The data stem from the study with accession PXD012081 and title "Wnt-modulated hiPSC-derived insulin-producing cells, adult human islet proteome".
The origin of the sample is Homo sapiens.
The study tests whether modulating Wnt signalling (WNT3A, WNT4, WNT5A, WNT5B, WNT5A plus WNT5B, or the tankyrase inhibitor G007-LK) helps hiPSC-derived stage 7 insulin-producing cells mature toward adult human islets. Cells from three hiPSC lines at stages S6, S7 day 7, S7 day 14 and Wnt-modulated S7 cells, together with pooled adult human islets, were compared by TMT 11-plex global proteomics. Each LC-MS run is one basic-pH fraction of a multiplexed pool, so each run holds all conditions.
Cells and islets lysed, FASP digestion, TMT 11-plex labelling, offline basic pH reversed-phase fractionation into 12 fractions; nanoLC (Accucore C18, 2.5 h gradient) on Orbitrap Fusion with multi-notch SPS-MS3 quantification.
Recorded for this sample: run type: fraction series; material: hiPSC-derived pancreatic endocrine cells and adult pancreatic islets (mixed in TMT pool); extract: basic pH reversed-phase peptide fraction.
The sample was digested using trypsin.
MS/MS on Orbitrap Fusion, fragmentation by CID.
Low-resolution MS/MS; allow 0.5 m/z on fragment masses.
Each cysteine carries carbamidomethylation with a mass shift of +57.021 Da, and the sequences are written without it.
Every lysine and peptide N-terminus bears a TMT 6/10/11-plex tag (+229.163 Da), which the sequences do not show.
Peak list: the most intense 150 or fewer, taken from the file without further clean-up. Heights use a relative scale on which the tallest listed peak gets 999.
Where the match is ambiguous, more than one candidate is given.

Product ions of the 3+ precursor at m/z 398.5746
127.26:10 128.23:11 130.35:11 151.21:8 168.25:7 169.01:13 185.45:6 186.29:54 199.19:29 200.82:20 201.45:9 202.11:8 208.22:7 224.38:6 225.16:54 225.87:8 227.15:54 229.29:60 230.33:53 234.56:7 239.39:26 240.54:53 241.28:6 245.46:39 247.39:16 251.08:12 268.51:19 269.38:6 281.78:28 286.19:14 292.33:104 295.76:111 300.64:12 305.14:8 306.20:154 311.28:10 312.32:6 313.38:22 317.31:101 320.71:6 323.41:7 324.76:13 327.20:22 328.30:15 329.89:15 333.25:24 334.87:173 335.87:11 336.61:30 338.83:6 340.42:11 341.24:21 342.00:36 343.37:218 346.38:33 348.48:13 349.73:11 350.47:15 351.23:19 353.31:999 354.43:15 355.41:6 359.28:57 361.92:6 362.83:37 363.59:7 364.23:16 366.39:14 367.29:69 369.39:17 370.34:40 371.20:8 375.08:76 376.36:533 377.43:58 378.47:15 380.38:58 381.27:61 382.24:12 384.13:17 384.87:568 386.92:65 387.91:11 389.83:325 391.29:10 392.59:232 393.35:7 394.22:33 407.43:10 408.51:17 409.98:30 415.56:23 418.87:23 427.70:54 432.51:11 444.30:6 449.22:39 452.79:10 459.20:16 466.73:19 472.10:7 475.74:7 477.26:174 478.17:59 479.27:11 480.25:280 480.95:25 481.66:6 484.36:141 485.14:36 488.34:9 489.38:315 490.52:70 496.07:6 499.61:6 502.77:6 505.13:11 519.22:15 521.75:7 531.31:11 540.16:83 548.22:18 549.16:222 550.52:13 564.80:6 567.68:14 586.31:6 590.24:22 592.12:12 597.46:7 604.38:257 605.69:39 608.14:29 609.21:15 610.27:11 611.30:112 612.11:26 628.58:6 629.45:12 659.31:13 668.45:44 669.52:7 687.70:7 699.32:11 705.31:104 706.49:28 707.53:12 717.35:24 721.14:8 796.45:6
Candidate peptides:
- TASTDLK [0.40]
- TSATLDK [0.40]
Peaks accounted for (top candidate): 376.36: y1, 489.38: y2, 604.38: y3, 590.24: b4, 295.76: b4++, 353.31: y4++ or b5++, 705.31: b5 or y4, 392.59: precursor-H2O+++, 377.43: y1 isotope, 490.52: y2 isotope